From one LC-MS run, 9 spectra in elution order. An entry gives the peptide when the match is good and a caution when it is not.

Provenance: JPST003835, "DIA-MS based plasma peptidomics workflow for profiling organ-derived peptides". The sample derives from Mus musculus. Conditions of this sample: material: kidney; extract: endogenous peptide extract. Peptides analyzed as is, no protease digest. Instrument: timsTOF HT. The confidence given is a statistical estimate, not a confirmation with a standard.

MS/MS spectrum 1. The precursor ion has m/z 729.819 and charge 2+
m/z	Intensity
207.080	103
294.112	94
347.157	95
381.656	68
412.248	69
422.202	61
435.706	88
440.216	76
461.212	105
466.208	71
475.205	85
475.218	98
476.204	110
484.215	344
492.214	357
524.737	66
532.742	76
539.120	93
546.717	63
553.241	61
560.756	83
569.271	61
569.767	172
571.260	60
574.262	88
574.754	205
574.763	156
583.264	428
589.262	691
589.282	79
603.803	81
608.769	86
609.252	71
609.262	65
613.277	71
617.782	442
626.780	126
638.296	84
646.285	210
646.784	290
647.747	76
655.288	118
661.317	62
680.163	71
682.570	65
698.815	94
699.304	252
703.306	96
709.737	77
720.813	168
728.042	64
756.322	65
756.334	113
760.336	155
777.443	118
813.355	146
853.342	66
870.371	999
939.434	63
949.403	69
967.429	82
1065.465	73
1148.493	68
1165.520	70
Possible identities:
1) TSASHSQGGGPPTSGM (confidence 99%)
Mods: none | Intensity explained: 70%
Matched peaks:
m/z 207.08: y2
m/z 294.11: y3
m/z 347.16: b4
m/z 440.22: PPTSG internal
m/z 466.21: b5-H2O
m/z 475.21: b11-H2O 2+
m/z 484.22: b5
m/z 492.21: y5
m/z 532.74: b12 2+
m/z 553.24: b6-H2O
m/z 571.26: y6-H2O
m/z 574.26: b13-H2O 2+
m/z 574.75: b13-NH3 2+
m/z 583.26: b13 2+
m/z 589.26: y6
m/z 617.78: b14-H2O 2+
m/z 626.78: b14 2+
m/z 646.29: y7
m/z 646.78: b15-NH3 2+
m/z 655.29: b15 2+
m/z 699.30: b7
m/z 703.31: y8
m/z 720.81: precursor-H2O 2+
m/z 756.32: b8
m/z 760.34: y9
m/z 813.36: b9
m/z 853.34: b10-NH3
m/z 870.37: b10
m/z 949.40: b11-H2O
m/z 967.43: b11
m/z 1148.49: b13-NH3
m/z 1165.52: b13

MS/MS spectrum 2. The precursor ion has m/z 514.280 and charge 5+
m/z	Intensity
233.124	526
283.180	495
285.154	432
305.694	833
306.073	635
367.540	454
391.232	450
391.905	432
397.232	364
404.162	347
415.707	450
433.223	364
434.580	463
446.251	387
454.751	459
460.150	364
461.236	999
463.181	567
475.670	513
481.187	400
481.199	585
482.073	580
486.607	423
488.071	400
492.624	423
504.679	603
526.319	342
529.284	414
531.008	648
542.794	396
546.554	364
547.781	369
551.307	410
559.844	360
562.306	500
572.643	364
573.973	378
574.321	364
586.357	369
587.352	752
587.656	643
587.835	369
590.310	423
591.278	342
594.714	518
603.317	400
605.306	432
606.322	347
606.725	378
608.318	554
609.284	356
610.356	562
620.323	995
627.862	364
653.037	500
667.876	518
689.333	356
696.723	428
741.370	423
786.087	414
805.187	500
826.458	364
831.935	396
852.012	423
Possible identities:
1) PLYSIKEKEIQKSQSAKKPYSD (confidence 60%)
Matched peaks:
m/z 461.24: b4
m/z 463.18: y4-H2O
m/z 481.19: y4
m/z 574.32: b5
m/z 591.28: y5-H2O
m/z 609.28: y5

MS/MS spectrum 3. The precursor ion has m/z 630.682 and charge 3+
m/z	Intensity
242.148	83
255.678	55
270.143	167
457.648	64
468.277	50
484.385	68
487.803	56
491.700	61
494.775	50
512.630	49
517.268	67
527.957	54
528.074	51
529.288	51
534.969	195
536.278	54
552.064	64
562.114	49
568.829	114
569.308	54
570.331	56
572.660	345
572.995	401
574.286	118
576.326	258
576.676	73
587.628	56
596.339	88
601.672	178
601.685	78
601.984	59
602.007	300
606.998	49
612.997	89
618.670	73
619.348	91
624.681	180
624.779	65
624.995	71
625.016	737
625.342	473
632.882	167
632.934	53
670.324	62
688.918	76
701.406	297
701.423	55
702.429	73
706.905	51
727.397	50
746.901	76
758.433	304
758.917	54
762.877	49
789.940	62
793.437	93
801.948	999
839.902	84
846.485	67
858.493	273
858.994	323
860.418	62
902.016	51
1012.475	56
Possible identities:
1) SSLSNHKYVPRRAVLY (confidence 90%)
Mods: none | Intensity explained: 60%
Matched peaks:
m/z 270.14: b3-H2O
m/z 534.97: y13 3+
m/z 568.83: y9 2+
m/z 572.66: y14 3+
m/z 573.00: y14 3+ isotope
m/z 601.67: y15 3+
m/z 602.01: y15 3+ isotope
m/z 624.68: precursor-H2O 3+
m/z 625.02: precursor-NH3 3+
m/z 632.88: y10 2+
m/z 701.41: y11 2+
m/z 758.43: y12 2+
m/z 789.94: b14-NH3 2+
m/z 793.44: y13-NH3 2+
m/z 801.95: y13 2+
m/z 846.49: b15-NH3 2+
m/z 858.49: y14 2+
m/z 858.99: y14 2+ isotope
m/z 902.02: y15 2+

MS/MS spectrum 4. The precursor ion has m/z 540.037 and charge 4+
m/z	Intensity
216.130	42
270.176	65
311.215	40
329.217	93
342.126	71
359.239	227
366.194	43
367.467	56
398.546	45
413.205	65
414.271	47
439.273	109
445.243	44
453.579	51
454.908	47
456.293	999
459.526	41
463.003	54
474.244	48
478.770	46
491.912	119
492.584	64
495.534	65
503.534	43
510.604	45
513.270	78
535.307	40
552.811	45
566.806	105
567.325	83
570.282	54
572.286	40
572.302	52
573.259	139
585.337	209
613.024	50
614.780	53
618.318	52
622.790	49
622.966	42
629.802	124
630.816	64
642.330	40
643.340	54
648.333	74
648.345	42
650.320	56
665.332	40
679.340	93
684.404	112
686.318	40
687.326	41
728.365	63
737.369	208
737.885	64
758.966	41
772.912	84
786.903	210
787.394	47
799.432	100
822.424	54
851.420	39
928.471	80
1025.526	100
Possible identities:
1) SKLWNTKHHPEDVEPALR (confidence 99%)
Mods: none | Intensity explained: 54%
Matched peaks:
m/z 329.22: b3
m/z 359.24: y3
m/z 439.27: y4-NH3
m/z 456.29: y4
m/z 491.91: b12 3+
m/z 513.27: y9 2+
m/z 566.81: b9 2+
m/z 567.33: y5-H2O
m/z 585.34: y5
m/z 650.32: y11 2+
m/z 684.40: y6
m/z 728.37: b12-H2O 2+
m/z 737.37: b12 2+
m/z 786.90: b13 2+
m/z 799.43: y7
m/z 851.42: b14 2+
m/z 928.47: y8
m/z 1025.53: y9

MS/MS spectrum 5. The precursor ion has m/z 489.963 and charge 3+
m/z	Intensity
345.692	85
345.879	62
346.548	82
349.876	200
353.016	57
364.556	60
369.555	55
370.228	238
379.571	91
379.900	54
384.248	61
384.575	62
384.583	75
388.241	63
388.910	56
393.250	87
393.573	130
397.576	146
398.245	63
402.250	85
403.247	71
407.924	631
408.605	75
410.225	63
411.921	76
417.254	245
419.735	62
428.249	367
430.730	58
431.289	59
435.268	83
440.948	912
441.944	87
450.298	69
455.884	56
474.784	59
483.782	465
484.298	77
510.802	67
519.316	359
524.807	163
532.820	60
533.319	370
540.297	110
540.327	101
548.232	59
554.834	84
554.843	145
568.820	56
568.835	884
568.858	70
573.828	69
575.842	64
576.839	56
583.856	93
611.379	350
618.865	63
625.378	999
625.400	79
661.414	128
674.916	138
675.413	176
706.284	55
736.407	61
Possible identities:
1) RRNPLSNKVALVT (confidence 99%)
Mods: none | Intensity explained: 33%
Matched peaks:
m/z 410.23: b3-NH3
m/z 419.74: b7 2+
m/z 483.78: b8 2+
m/z 524.81: b9-NH3 2+
m/z 533.32: b9 2+
m/z 568.84: b10 2+
m/z 625.38: b11 2+
m/z 674.92: b12 2+
m/z 675.41: b12 2+ isotope

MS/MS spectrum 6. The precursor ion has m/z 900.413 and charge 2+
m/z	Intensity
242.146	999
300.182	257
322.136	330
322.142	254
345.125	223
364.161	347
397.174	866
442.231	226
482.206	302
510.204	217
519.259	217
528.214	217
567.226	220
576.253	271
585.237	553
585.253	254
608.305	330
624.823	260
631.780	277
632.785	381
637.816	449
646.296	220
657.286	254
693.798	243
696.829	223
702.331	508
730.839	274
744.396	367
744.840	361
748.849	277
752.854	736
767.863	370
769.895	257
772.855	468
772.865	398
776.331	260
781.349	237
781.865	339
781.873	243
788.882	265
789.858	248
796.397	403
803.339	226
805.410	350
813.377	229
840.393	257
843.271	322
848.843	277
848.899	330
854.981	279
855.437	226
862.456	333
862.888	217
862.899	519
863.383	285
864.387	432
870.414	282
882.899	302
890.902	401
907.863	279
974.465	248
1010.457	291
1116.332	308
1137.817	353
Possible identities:
1) LQMGTNRGASQAGMTGYG (confidence 90%)
Mods: none | Intensity explained: 28%
Matched peaks:
m/z 242.15: b2
m/z 322.14: TGY internal
m/z 397.17: y4
m/z 510.20: y5-H2O
m/z 528.21: y5
m/z 567.23: y6-H2O
m/z 585.24: y6
m/z 608.31: b12 2+
m/z 702.33: b14 2+
m/z 752.85: b15 2+
m/z 772.86: b16-NH3 2+
m/z 862.90: b17 2+

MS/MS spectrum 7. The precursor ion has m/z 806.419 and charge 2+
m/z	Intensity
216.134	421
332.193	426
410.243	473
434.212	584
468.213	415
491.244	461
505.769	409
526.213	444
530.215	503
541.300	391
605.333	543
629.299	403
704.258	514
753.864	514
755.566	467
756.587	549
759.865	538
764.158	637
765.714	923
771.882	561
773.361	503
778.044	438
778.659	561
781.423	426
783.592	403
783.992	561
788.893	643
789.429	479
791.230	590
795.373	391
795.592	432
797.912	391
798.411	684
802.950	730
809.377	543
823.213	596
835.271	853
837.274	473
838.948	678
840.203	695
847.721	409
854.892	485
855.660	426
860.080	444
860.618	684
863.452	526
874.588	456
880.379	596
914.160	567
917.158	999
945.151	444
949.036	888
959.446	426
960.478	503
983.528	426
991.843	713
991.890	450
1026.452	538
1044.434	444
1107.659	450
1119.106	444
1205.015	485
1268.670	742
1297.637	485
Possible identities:
1) SKVPEIEVTVEGPNN (confidence 90%)
Mods: none | Intensity explained: 13%
Matched peaks:
m/z 216.13: b2
m/z 530.22: y5
m/z 541.30: b5
m/z 629.30: y6
m/z 797.91: precursor-NH3 2+
m/z 798.41: precursor-NH3 2+ isotope
m/z 983.53: b9
m/z 1268.67: b12
m/z 1297.64: y12

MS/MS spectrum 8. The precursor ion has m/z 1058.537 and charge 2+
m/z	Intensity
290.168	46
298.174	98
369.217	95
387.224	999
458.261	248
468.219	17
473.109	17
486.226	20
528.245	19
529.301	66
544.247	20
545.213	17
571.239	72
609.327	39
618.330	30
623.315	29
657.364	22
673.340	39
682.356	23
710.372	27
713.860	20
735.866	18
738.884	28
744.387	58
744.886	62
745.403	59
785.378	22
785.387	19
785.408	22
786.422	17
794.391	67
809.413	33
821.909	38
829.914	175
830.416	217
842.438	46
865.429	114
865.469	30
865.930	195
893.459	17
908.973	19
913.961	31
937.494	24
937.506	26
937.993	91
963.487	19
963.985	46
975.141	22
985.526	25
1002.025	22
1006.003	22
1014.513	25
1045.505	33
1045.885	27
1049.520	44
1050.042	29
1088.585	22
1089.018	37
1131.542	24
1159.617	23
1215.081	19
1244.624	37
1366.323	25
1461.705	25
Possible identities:
1) [Acetyl]-AEPSGSPVHVQLSQQAAPVTA (confidence 99%)
Mods: acetylation on the N-terminus | Intensity explained: 69%
Matched peaks:
m/z 290.17: y3
m/z 298.17: PVT internal
m/z 369.22: y4-H2O
m/z 387.22: y4
m/z 458.26: y5
m/z 529.30: y6
m/z 571.24: b6
m/z 657.36: y7
m/z 785.39: b15-H2O 2+
m/z 785.41: y8
m/z 794.39: b15 2+
m/z 829.91: b16 2+
m/z 830.42: b16 2+ isotope
m/z 865.43: b17 2+
m/z 865.93: b17 2+ isotope
m/z 913.96: b18 2+
m/z 937.49: y19 2+
m/z 963.49: b19 2+
m/z 985.53: y10
m/z 1002.03: y20 2+
m/z 1049.52: precursor-H2O 2+
m/z 1050.04: precursor-NH3 2+
m/z 1131.54: b11
m/z 1244.62: b12

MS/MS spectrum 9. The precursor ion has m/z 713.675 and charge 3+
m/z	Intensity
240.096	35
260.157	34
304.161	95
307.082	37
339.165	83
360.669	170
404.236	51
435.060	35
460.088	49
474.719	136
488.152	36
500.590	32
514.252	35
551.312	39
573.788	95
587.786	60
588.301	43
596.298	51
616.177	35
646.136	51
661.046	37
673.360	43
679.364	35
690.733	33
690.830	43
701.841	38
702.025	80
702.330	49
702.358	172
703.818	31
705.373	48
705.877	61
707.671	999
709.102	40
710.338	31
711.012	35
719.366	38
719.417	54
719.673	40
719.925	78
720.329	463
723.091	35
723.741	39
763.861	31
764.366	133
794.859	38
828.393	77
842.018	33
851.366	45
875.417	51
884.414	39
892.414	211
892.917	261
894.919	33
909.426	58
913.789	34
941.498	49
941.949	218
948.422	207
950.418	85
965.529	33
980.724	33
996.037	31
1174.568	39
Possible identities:
1) QQVEQFARGFPMPGFDER (confidence 90%)
Mods: none | Intensity explained: 59%
Matched peaks:
m/z 240.10: b2-NH3
m/z 304.16: y2
m/z 339.17: b3-NH3
m/z 360.67: y6 2+
m/z 474.72: y8 2+
m/z 514.25: b9-NH3 2+
m/z 587.79: b10-NH3 2+
m/z 596.30: b10 2+
m/z 707.67: precursor-H2O 3+
m/z 710.34: b12 2+
m/z 720.33: y6
m/z 763.86: y13 2+
m/z 851.37: y7
m/z 892.41: y15 2+
m/z 892.92: y15 2+ isotope
m/z 909.43: b16-H2O 2+
m/z 941.95: y16 2+
m/z 948.42: y8
m/z 1174.57: b10-NH3